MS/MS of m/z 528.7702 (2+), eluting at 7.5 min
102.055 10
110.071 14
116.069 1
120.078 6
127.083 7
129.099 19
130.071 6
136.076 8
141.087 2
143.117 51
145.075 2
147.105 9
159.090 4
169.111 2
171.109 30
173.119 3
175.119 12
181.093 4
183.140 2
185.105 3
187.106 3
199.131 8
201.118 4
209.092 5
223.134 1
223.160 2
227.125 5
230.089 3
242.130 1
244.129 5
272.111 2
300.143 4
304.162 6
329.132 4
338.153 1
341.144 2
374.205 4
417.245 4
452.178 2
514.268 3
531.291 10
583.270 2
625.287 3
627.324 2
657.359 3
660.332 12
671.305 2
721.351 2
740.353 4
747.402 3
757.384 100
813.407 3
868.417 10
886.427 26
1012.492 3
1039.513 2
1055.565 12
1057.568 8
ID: AVEPENLER
Reliability: firm
Other candidates: nothing close
Molecular formula: C44H73N13O17
Calculated mass: 1055.5247 Da
Intensity explained: 53%
Backbone bonds with an ion: 7 of 8
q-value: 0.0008
Order not fixed by the main ion series: A1-V2
Interpreted peaks: y6 = 757.384 | a2 = 143.117 | y7 = 886.427 | y1 = 175.119 | y5 = 660.332 | y4 = 531.291 | E immonium = 102.055 | y7-H2O = 868.417 | y2 = 304.162 | y3 = 417.245 | y6-NH3 = 740.353 | y4-NH3 = 514.268 | PEN internal = 341.144 | PENLE internal = 583.270

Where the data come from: Proteolysis was carried out with trypsin.